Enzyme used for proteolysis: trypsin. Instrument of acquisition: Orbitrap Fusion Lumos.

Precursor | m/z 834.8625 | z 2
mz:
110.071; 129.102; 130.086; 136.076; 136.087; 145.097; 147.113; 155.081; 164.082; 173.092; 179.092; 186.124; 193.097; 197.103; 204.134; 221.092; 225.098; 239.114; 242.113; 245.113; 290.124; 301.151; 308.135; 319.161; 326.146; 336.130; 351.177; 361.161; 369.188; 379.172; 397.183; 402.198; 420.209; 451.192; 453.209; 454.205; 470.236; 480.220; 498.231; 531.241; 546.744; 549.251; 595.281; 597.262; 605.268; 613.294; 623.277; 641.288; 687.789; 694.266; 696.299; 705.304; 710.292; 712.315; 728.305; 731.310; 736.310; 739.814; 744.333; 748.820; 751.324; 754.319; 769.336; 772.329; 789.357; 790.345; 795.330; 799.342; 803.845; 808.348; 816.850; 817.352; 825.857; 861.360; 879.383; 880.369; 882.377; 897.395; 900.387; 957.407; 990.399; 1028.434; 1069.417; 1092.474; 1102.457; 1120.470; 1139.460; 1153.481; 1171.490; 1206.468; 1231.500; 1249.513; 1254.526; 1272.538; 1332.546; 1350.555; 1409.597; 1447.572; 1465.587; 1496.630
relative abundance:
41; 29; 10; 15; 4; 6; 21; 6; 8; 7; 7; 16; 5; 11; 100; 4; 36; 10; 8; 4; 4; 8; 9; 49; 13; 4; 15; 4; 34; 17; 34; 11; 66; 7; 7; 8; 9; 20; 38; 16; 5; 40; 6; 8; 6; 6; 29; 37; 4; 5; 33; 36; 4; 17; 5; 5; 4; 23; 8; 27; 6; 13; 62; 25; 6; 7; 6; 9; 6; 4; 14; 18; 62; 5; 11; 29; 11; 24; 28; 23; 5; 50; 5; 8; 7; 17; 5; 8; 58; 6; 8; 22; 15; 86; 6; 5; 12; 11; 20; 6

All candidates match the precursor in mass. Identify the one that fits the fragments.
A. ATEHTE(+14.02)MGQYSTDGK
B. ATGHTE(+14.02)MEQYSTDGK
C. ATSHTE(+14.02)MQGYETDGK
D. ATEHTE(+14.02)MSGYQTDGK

C; ATSHTE(+14.02)MQGYETDGK.

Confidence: 90%
Fragment ions: 147.113 = y1 | 204.134 = y2 | 319.161 = y3 | 420.209 = y4 | 549.251 = y5 | 712.315 = y6 | 769.336 = y7 | 897.395 = y8 | 1028.434 = y9 | 1171.490 = y10 | 1272.538 = y11 | 1409.597 = y12 | 705.304 = y12^2+ | 1496.630 = y13 | 748.820 = y13^2+ | 799.342 = y14^2+ | 173.092 = b2 | 397.183 = b4 | 498.231 = b5 | 641.288 = b6 | 772.329 = b7 | 900.387 = b8 | 957.407 = b9 | 1120.470 = b10 | 1249.513 = b11 | 1350.555 = b12 | 1465.587 = b13 | 129.102 = y1-18 | 130.086 = y1-17 | 186.124 = y2-18 | 301.151 = y3-18 | 402.198 = y4-18 | 531.241 = y5-18 | 751.324 = y7-18 | 879.383 = y8-18 | 880.369 = y8-17 | 1153.481 = y10-18 | 1254.526 = y11-18 | 696.299 = y12-18^2+ | 739.814 = y13-18^2+ | 790.345 = y14-18^2+ | 155.081 = b2-18 | 242.113 = b3-18 | 379.172 = b4-18 | 480.220 = b5-18 | 623.277 = b6-18 | 754.319 = b7-18 | 882.377 = b8-18 | 1102.457 = b10-18 | 1231.500 = b11-18 | 1332.546 = b12-18 | 1447.572 = b13-18 | 145.097 = a2 | 369.188 = a4 | 470.236 = a5 | 613.294 = a6 | 744.333 = a7 | 1092.474 = a10 | 825.857 = precursor-18^2+ | 193.097 = internal-GY-28 | 197.103 = internal-SH-28 | 221.092 = internal-GY | 225.098 = internal-SH | 239.114 = internal-HT | 245.113 = internal-TE(+14.02) | 308.135 = internal-TSH-18 | 326.146 = internal-TSH | 110.071 = imm H | 136.076 = imm Y